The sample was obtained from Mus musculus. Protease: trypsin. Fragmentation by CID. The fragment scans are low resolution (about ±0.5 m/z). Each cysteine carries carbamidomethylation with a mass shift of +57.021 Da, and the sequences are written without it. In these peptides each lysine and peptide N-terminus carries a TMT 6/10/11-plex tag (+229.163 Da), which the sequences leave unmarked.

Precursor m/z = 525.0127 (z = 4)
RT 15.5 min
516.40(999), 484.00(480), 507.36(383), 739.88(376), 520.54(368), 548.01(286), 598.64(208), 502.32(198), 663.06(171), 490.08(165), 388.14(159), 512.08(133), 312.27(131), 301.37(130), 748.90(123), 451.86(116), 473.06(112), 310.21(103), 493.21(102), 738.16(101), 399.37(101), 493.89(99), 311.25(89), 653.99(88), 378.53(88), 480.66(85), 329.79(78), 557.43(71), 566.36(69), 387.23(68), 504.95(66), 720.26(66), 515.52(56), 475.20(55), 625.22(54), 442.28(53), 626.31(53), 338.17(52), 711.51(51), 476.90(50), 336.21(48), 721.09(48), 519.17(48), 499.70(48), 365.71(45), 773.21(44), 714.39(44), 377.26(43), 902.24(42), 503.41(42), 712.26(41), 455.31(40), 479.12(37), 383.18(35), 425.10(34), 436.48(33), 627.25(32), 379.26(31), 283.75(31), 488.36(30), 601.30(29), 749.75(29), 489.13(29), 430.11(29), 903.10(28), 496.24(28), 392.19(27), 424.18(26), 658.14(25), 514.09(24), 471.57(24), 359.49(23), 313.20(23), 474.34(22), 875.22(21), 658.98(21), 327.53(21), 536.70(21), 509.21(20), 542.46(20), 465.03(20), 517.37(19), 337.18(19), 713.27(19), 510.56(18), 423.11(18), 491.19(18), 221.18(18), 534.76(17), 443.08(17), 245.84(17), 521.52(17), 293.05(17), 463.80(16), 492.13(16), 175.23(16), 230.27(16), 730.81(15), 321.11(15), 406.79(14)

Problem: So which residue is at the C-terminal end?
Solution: Arginine, R.

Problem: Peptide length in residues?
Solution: Number of residues: 16.

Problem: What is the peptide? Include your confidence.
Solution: ENQGDETQGQQPPQRR (very strong)

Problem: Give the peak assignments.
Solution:
b3++	301.37
y10+++	399.37
b6++	451.86
b2	473.06
y12+++	480.66
y8++	484.00
b7++	502.32
precursor-H2O++++	520.54
y9++	548.01
y10++	598.64
b3	601.30
y11-H2O++	653.99
y11++	663.06
y13-H2O++	739.88
y13++	748.90